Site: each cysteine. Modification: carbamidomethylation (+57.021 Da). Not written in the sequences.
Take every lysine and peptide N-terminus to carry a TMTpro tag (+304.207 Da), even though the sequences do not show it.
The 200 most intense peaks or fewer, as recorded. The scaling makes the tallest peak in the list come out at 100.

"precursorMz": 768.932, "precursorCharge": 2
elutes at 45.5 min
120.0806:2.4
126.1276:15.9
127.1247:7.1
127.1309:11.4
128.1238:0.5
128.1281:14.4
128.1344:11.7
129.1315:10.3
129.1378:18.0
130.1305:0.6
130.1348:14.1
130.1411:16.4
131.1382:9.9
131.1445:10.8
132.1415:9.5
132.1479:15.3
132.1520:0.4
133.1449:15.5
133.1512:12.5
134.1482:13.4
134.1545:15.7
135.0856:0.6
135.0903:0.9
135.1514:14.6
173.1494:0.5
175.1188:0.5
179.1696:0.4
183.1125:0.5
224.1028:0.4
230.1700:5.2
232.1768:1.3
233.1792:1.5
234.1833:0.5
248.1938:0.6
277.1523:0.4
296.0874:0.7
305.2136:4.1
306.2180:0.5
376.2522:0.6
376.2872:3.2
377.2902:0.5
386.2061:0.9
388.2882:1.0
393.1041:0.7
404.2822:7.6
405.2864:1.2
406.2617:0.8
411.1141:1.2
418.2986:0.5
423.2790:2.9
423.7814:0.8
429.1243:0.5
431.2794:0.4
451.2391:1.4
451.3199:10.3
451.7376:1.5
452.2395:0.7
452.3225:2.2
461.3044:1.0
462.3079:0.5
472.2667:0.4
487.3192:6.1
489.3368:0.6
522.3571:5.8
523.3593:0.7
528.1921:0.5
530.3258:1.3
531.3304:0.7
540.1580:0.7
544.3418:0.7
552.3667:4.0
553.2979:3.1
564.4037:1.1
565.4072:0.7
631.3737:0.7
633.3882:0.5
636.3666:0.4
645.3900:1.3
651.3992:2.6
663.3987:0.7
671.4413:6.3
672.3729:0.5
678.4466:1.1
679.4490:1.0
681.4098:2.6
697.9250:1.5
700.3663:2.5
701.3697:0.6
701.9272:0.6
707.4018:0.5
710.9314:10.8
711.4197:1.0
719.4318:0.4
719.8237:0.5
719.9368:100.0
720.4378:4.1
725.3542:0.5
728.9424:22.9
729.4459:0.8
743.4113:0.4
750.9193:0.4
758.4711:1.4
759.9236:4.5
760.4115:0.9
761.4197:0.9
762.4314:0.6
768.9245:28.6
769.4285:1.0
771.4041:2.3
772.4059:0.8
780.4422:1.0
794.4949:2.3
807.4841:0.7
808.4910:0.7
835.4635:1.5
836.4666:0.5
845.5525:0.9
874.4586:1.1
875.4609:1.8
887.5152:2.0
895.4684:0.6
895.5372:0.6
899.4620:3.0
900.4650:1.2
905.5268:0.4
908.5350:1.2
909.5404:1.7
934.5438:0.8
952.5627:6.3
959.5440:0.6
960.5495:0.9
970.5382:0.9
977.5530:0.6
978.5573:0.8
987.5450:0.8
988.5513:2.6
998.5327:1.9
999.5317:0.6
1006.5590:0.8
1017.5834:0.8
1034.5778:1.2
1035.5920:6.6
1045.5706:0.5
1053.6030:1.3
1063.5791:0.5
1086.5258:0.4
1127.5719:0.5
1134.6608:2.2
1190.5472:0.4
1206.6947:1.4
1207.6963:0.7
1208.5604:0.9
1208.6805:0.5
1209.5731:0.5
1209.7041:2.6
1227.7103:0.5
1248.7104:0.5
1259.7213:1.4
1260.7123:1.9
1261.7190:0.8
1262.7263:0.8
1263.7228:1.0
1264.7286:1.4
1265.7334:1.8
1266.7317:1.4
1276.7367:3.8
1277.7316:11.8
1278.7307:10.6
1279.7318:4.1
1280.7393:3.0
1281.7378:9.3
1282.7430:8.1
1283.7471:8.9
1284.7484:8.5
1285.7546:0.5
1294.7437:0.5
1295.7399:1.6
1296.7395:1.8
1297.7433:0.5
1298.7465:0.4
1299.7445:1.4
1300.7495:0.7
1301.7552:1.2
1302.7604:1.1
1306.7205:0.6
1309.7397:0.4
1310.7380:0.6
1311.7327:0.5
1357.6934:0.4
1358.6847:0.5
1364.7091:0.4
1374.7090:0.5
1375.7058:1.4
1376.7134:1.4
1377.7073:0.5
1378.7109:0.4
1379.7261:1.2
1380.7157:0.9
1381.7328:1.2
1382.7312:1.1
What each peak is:
  451.3199 y1 +K
  552.3667 y2 +T
  681.4098 y3 +E
  794.4949 y4 +L
  895.5372 y5 +T
  952.5627 y6 +G
  404.2822 b1 +V
  663.3987 y3-H2O
  934.5438 y6-H2O
  1035.5920 y7-H3PO4
  487.3192 b2-H3PO4
  544.3418 b3-H3PO4
  645.3900 b4-H3PO4
  725.3542 b4-H2O
  758.4711 b5-H3PO4
  887.5152 b6-H3PO4
  376.2872 a1
  719.9368 parent-H3PO4++
  759.9236 parent-H2O++
  760.4115 parent-NH3++
  768.9245 parent++
  305.2136 intact tag
  126.1276 reporter
  127.1247 reporter
  127.1309 reporter
  128.1238 reporter
  128.1281 reporter
  128.1344 reporter
  129.1315 reporter
  129.1378 reporter
  130.1305 reporter
  130.1348 reporter
  130.1411 reporter
  131.1382 reporter
  131.1445 reporter
  132.1415 reporter
  132.1479 reporter
  132.1520 reporter
  133.1449 reporter
  133.1512 reporter
  134.1482 reporter
  134.1545 reporter
  135.1514 reporter
  306.2180 intact tag iso1
  377.2902 a1 iso1
  405.2864 b1 iso1
  452.3225 y1 iso1
  720.4378 parent-H3PO4++ iso1
  769.4285 parent++ iso1
Top candidate: VT[Phospho]GTLETK [near certain, 98%]
Mods: phosphorylation on T2
Elemental formula: C52[13C]14H116N11[15N]4O23P
Theoretical neutral mass: 1535.8457 Da
Bonds covered: 7 of 7
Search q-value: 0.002
Protein: Non-selective voltage-gated ion channel VDAC2 (VDAC2, P45880)
Position in protein: 65-72

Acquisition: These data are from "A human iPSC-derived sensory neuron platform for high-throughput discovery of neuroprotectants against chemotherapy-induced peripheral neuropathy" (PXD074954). Species: Homo sapiens. Sample conditions: run type: fraction series; extract: Fe-NTA phosphopeptide enrichment; fraction: 20. Proteins were proteolysed with trypsin. Mass spectrometer: Orbitrap Ascend. Fragmentation method: HCD.